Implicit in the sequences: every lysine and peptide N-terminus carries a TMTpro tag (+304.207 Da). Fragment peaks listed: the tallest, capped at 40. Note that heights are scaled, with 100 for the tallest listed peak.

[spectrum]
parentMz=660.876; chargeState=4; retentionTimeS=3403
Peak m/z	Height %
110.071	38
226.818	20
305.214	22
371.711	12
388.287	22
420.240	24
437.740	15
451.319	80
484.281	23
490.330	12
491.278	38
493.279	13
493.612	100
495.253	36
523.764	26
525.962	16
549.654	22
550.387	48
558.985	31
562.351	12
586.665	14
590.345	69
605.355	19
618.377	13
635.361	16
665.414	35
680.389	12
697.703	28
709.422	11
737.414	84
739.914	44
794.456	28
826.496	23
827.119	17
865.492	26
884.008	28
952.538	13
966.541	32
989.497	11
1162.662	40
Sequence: N[Deamidated]AVFHDGKPVTAEDVK - secure, 99%
Molecular formula: C100[13C]21H193N23[15N]6O35; Monoisotopic mass: 2639.4741 Da; Intensity explained: 86%; Cleavages seen: 15 of 15; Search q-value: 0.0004; Organism: Bdellovibrio bacteriovorus; Neutral mass: 2639.475 Da; Residues whose order the peaks leave open: none
Peak labels: 110.071 immonium H, 305.214 tag ion, 420.240 b1, 437.740 b5^2, 451.319 y1, 490.330 internal GK, 491.278 b2, 493.612 b8^3, 495.253 b6^2, 523.764 b7^2, 525.962 b9^3, 550.387 y2, 558.985 b10^3, 562.351 a3, 590.345 b3, 605.355 internal DGK, 635.361 y12^3, 665.414 y3, 697.703 b14^3, 709.422 a4, 737.414 b4, 739.914 b8^2, 794.456 y4, 826.496 y10^2, 865.492 y5, 884.008 y11^2, 952.538 y12^2, 966.541 y6, 989.497 b6, 1162.662 y8

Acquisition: Digested with trypsin. The measurements were made on Orbitrap Fusion Lumos.